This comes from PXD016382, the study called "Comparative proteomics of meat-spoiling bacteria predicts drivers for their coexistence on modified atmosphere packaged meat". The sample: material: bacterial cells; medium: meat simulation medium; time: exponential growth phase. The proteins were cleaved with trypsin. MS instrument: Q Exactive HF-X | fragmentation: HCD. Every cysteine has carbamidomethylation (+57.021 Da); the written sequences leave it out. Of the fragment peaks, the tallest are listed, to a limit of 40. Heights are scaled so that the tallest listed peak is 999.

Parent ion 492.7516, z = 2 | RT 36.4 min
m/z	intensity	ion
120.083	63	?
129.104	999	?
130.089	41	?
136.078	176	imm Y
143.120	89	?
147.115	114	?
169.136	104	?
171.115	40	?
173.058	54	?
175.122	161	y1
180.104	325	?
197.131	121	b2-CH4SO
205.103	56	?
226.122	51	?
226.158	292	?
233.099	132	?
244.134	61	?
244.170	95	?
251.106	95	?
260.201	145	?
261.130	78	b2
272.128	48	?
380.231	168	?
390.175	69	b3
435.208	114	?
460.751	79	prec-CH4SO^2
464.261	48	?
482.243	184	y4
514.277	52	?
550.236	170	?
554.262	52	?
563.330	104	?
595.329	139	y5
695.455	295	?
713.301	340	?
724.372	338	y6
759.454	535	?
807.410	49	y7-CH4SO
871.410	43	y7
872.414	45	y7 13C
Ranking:
1. LM[Oxidation]EIGSYR | very strong, 99%
Elemental formula: C42H69N11O14S
Bonds covered: 5 of 7
Species: Carnobacterium divergens
Residues whose order the peaks leave open: G5-Y7